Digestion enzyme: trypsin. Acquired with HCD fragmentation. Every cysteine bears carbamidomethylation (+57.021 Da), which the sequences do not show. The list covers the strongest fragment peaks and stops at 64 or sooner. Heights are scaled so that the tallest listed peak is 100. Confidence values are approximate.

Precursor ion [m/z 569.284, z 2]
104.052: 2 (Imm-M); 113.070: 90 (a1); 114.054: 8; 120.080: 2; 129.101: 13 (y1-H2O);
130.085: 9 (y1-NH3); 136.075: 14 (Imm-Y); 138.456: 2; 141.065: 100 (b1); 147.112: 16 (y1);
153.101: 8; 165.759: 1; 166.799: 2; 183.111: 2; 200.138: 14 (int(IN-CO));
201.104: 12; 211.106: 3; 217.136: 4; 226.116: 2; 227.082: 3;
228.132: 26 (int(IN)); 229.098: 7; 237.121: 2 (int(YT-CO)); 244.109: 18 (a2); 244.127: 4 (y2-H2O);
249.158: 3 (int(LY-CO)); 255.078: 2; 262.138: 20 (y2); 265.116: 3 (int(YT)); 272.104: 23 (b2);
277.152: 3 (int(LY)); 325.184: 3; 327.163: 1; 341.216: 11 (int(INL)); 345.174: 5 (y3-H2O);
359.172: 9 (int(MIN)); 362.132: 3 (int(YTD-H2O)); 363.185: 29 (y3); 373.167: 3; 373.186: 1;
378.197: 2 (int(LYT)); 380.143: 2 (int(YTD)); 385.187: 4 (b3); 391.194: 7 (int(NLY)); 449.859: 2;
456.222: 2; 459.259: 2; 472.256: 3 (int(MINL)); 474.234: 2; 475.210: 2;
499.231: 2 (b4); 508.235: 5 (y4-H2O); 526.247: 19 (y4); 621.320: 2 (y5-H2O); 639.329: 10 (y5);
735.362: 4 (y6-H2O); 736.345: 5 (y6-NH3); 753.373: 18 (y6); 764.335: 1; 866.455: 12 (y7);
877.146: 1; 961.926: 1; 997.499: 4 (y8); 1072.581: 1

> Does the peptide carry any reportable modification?
Yes, specifically carbamylation on the N-terminus.

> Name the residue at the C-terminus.
It is lysine (K).

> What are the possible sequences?
[Carbamyl]-PMINLYTDK
Reliability: very strong, 99%
Competing matches: none in contention

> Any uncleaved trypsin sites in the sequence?
No missed cleavages.

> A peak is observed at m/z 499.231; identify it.
The peak at m/z 499.231 is the ion b4, which here means the first 4 residues (PMIN), charge 1+.

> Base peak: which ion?
The m/z 141.065 peak is b1, meaning the first residue (P), charge 1+.

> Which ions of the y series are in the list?
y1, y2, y3, y4, y5, y6, y7 and y8.